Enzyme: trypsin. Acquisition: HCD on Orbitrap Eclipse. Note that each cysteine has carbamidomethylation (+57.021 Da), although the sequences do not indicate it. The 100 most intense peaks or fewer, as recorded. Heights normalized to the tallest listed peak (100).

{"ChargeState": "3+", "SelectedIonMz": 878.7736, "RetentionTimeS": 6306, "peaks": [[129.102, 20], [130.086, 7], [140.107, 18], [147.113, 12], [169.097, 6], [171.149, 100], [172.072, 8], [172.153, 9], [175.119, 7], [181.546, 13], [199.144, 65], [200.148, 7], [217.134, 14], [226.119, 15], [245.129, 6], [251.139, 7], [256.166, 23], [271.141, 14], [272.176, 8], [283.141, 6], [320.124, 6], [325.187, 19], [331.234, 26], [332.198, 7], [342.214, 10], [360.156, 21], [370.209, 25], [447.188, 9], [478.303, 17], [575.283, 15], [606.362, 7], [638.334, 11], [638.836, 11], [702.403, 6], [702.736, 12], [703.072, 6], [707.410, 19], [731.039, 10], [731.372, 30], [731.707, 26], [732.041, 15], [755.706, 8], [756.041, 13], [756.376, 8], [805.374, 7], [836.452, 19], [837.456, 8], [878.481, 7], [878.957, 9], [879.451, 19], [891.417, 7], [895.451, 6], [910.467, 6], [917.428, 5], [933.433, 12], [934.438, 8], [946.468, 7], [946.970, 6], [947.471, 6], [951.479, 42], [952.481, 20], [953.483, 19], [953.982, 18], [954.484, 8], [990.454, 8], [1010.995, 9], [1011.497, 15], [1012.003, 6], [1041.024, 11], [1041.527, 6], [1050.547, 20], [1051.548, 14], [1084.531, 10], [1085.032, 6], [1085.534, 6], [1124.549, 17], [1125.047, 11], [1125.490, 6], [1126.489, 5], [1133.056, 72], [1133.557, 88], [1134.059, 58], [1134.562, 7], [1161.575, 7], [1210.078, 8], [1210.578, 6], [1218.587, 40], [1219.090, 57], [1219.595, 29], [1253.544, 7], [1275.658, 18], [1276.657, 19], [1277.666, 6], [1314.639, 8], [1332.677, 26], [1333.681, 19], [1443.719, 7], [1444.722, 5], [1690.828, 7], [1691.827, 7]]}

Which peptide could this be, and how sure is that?
VVGNPFDSKTEQGPQVDETQFK[Propionyl]K
How sure: 0.90
Other possibilities: nothing close

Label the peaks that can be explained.
171.149  a2
1133.557  y19 2+ isotope
1133.056  y19 2+
199.144  b2
1134.059  y19 2+ 2nd isotope
1219.090  y21 2+ isotope
951.479  y7
1218.587  y21 2+
1219.595  y21 2+ 2nd isotope
1332.677  y11
331.234  y2
370.209  b4
256.166  b3
360.156  internal-PFD
129.102  y1-H2O
952.481  y7 isotope
1050.547  y8
836.452  y6
707.410  y5
953.483  y7 2nd isotope
1333.681  y11 isotope
1276.657  y10 isotope
325.187  internal-PQV
1275.658  y10
1124.549  y19-NH3 2+
478.303  y3
226.119  internal-PQ
575.283  internal-PFDSK
1011.497  y17 2+ isotope
1051.548  y8 isotope
217.134  internal-PF-CO
271.141  internal-VGN
147.113  y1
1125.047  y19-NH3 2+ isotope
638.836  y10 2+ isotope
638.334  y10 2+
1084.531  y18 2+
342.214  a4
172.153  a2 isotope
1010.995  y17 2+
447.188  internal-PFDS
954.484  y7 3rd isotope
1210.078  y21-NH3 2+
172.072  internal-GN
837.456  y6 isotope
1691.827  y14 isotope
1690.828  y14
1161.575  y9-NH3
606.362  y4
891.417  b17-NH3 2+
1443.719  y12-NH3
1134.562  y19 2+ 3rd isotope
332.198  internal-FK[Propionyl]
130.086  y1-NH3
200.148  b2 isotope
1085.032  y18 2+ isotope
1277.666  y10 2nd isotope
1085.534  y18 2+ 2nd isotope
283.141  internal-QGP
1210.578  y21-NH3 2+ isotope
245.129  internal-PF
1012.003  y17 2+ 2nd isotope
1444.722  y12-NH3 isotope

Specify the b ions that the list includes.
b2, b3 and b4.